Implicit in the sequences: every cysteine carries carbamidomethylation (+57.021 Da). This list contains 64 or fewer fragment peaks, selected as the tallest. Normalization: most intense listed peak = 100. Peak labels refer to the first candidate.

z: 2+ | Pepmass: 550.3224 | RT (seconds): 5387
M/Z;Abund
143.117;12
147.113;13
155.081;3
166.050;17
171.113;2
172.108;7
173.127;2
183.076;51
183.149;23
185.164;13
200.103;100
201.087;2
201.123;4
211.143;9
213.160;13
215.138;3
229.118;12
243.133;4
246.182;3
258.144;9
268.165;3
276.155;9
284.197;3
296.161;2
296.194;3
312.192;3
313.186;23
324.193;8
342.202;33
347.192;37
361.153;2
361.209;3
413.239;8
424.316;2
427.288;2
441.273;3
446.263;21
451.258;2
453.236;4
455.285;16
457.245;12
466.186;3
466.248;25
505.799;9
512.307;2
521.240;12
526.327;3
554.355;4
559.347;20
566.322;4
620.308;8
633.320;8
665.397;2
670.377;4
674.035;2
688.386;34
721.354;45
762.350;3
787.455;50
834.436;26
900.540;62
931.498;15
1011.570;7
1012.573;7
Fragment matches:
internal-VA-CO	143.12
y1	147.11
internal-VA	171.11
a2	172.11
b2-NH3	183.08
internal-LV-CO	185.16
b2	200.10
internal-AE	201.09
internal-VE-CO	201.12
internal-LV	213.16
internal-EL-CO	215.14
internal-VE	229.12
internal-EL	243.13
y2-H2O	258.14
y2	276.16
internal-LVA	284.20
b3-NH3	296.16
b3	313.19
internal-LVE-H2O	324.19
internal-LVE	342.20
y3	347.19
internal-ELVA	413.24
internal-VELV	441.27
y4	446.26
internal-LVEL	455.29
y9-H2O 2+	505.80
y5	559.35
y6-H2O	670.38
y6	688.39
y7	787.46
y8	900.54
y9-NH3	1011.57
y9-NH3 13C	1012.57
Sequences that fit:
1. AQLVELVAEK, probability 0.99
PTMs: none; Chemical formula: C49H86N12O16; Monoisotopic mass: 1098.6285 Da; Backbone bonds with an ion: 8 of 9; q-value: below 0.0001

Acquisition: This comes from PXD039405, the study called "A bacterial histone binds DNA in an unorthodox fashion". Whole cell extracts or sucrose-gradient fractions digested with LysC/trypsin (iST PreOmics kit); nano-LC C18 with DMSO/formic acid gradients; data-dependent positive mode on Q Exactive (HCD) or LTQ Orbitrap Velos (CID); MaxQuant label-free quantification. Conditions of this sample: organism: Bdellovibrio bacteriovorus; material: cells; extract: whole cell extract; method: Q Exactive, HCD, 120 min gradient. Enzyme used for proteolysis: trypsin. Peptides were fragmented with HCD.